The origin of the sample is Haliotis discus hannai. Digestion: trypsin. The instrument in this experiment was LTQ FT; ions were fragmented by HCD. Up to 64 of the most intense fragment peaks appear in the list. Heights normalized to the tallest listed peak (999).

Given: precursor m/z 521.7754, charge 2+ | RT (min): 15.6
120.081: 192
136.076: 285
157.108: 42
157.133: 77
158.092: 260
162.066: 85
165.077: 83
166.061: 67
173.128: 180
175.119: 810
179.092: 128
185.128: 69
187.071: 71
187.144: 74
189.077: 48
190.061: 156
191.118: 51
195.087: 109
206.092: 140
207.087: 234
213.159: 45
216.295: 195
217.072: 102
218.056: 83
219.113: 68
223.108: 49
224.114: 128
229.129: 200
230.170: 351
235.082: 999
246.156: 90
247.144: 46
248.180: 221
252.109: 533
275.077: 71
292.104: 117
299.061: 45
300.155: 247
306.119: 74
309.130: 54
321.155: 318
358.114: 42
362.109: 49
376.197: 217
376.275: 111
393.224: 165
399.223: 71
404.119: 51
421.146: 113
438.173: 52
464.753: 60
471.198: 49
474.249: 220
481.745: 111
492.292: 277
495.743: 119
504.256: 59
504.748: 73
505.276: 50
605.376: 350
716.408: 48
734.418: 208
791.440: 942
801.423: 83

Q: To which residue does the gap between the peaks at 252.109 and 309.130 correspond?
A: The gap is 57.021, which matches glycine (G), residue mass 57.021.

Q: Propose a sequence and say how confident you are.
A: NHGEIVFAR
Posterior probability: 99%

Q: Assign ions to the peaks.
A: imm F = 120.081, y1-H2O = 157.108, y1-NH3 = 158.092, y1 = 175.119, int GE = 187.071, int FA-CO = 191.118, int HG = 195.087, int IV = 213.159, int FA = 219.113, a2 = 224.114, y2-NH3 = 229.129, b2-NH3 = 235.082, y2 = 246.156, int VF = 247.144, b2 = 252.109, b3-NH3 = 292.104, int GEI = 300.155, b3 = 309.130, y3-NH3 = 376.197, y3 = 393.224, int GEIV = 399.223, b4-NH3 = 421.146, b4 = 438.173, y8^2+ = 464.753, y4 = 492.292, y5 = 605.376, y6-H2O = 716.408, y6 = 734.418, y7 = 791.440

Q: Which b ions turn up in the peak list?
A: b2, b3 and b4.

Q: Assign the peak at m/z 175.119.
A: The ion y1 accounts for m/z 175.119: the last residue (R), charge 1+.

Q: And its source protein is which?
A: Sodium/potassium-transporting ATPase subunit alpha (A0A386IQA3), residues 693 to 701.

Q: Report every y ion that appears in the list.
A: y1, y2, y3, y4, y5, y6, y7 and y8.